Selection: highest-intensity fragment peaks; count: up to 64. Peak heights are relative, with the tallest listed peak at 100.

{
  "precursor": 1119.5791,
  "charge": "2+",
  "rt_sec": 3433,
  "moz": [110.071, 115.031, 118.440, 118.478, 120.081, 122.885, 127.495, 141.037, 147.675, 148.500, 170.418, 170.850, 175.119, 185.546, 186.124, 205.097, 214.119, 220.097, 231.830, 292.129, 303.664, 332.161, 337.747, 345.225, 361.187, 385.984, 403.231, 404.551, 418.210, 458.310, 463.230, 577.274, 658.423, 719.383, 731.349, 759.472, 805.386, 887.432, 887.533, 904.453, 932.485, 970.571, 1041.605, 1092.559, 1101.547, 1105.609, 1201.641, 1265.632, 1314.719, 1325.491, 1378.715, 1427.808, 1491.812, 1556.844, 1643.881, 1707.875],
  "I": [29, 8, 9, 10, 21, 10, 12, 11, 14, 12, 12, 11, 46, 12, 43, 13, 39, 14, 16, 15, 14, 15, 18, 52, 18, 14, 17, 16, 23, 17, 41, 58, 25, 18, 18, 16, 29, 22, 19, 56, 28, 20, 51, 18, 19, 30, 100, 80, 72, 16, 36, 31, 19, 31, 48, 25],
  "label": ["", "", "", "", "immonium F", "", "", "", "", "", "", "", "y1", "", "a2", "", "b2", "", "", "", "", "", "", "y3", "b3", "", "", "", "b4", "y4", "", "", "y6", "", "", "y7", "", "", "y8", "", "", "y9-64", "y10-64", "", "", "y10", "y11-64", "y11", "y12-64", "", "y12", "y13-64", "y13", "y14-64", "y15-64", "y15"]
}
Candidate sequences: {"NVFGLSELLC[Carbamidomethyl]AM[Oxidation]QTSLIAVR": 0.90}
Molecular formula: C97H164N26O30S2
Monoisotopic mass: 2237.1548 Da
Bonds covered: 14 of 19
Stretches of unproven order: N1-V2, S6-E7, A11-M12, S15-L16, A18-V19

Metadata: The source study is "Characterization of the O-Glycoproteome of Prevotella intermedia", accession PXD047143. Biological source: Prevotella intermedia ATCC 25611 = DSM 20706. Conditions of this sample: strain: ATCC 25611. The digest was prepared with trypsin. Tandem mass spectra were obtained on Orbitrap Fusion Lumos.